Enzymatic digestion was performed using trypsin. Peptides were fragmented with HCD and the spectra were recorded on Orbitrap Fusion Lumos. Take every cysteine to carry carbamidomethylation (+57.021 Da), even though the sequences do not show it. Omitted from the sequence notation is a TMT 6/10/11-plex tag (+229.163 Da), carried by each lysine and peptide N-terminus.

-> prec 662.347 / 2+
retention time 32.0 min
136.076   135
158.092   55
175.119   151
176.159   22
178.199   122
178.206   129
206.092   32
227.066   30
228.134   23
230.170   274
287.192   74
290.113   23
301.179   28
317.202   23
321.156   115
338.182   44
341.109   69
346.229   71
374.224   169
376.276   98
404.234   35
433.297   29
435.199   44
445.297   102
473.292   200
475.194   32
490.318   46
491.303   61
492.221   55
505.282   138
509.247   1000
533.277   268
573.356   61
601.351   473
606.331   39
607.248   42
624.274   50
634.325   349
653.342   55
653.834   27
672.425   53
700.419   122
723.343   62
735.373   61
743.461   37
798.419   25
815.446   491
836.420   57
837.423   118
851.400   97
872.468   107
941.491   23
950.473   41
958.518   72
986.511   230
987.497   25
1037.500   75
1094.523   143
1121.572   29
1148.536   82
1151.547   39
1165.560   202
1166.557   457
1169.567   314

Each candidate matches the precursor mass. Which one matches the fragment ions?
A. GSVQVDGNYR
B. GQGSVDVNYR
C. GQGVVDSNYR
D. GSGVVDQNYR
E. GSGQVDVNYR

A, that is, GSVQVDGNYR. The counts of b and y ions that match are 16 for A, 6 for B, 6 for C, 8 for D and 8 for E.

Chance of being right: 99%
Matched peaks: Imm-Y = 136.08 | y(1)-NH3 = 158.09 | y(1) = 175.12 | internal VQ = 228.13 | tag ion = 230.17 | b(1) = 287.19 | y(2)-NH3 = 321.16 | y(2) = 338.18 | a(2) = 346.23 | b(2) = 374.22 | y(3)-NH3 = 435.20 | a(3) = 445.30 | b(3) = 473.29 | y(4)-NH3 = 492.22 | y(4) = 509.25 | a(4) = 573.36 | b(4) = 601.35 | y(5)-NH3 = 607.25 | y(5) = 624.27 | precursor-H2O++ = 653.34 | precursor-NH3++ = 653.83 | a(5) = 672.43 | b(5) = 700.42 | y(6) = 723.34 | b(6)-NH3 = 798.42 | b(6) = 815.45 | y(7) = 851.40 | b(7) = 872.47 | y(8) = 950.47 | a(8) = 958.52 | b(8) = 986.51 | y(9) = 1037.50